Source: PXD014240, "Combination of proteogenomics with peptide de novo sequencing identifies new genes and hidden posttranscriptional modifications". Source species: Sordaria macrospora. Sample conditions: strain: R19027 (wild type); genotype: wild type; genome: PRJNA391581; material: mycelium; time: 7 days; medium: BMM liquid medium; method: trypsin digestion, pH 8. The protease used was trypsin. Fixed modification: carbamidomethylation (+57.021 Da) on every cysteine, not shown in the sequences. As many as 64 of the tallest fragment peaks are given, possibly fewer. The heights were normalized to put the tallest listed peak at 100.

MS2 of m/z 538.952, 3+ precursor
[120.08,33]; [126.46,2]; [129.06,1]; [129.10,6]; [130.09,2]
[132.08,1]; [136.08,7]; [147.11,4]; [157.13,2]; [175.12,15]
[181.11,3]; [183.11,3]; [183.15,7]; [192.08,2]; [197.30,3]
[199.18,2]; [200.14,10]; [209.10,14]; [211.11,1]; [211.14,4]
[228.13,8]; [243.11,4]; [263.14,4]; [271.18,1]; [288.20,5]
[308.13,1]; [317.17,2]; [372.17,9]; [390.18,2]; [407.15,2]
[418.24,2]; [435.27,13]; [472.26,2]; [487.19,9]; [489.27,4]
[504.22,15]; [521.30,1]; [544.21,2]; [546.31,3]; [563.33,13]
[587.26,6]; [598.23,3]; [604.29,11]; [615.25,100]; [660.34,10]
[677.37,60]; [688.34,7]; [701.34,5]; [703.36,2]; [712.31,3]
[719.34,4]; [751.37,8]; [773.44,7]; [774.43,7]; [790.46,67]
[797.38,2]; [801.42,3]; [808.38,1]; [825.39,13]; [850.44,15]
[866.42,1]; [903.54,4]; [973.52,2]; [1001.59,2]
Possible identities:
  AHYDQPLLNQFLR	99%
Modifications: none; Calculated monoisotopic mass: 1613.8314 Da; Intensity explained: 76%; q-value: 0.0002; Protein's organism: Sordaria macrospora; Specificity: one end was not made by the enzyme
Matched peaks:
[120.08,33] imm F; [126.46,2] n/a; [129.06,1] n/a; [129.10,6] n/a; [130.09,2] n/a
[132.08,1] n/a; [136.08,7] imm Y; [147.11,4] n/a; [157.13,2] n/a; [175.12,15] y1
[181.11,3] a2; [183.11,3] n/a; [183.15,7] internal PL-CO; [192.08,2] n/a; [197.30,3] n/a
[199.18,2] n/a; [200.14,10] internal LN-CO; [209.10,14] b2; [211.11,1] n/a; [211.14,4] internal PL
[228.13,8] internal LN; [243.11,4] internal NQ; [263.14,4] n/a; [271.18,1] y2-NH3; [288.20,5] y2
[308.13,1] b5^2; [317.17,2] n/a; [372.17,9] b3; [390.18,2] internal NQF; [407.15,2] internal YDQ
[418.24,2] y3-NH3; [435.27,13] y3; [472.26,2] n/a; [487.19,9] b4; [489.27,4] n/a
[504.22,15] n/a; [521.30,1] n/a; [544.21,2] internal HYDQ; [546.31,3] y4-NH3; [563.33,13] y4
[587.26,6] a5; [598.23,3] b5-NH3; [604.29,11] n/a; [615.25,100] b5; [660.34,10] y5-NH3
[677.37,60] y5; [688.34,7] n/a; [701.34,5] n/a; [703.36,2] n/a; [712.31,3] b6
[719.34,4] n/a; [751.37,8] n/a; [773.44,7] n/a; [774.43,7] n/a; [790.46,67] y6
[797.38,2] n/a; [801.42,3] n/a; [808.38,1] n/a; [825.39,13] b7; [850.44,15] n/a
[866.42,1] n/a; [903.54,4] y7; [973.52,2] n/a; [1001.59,2] n/a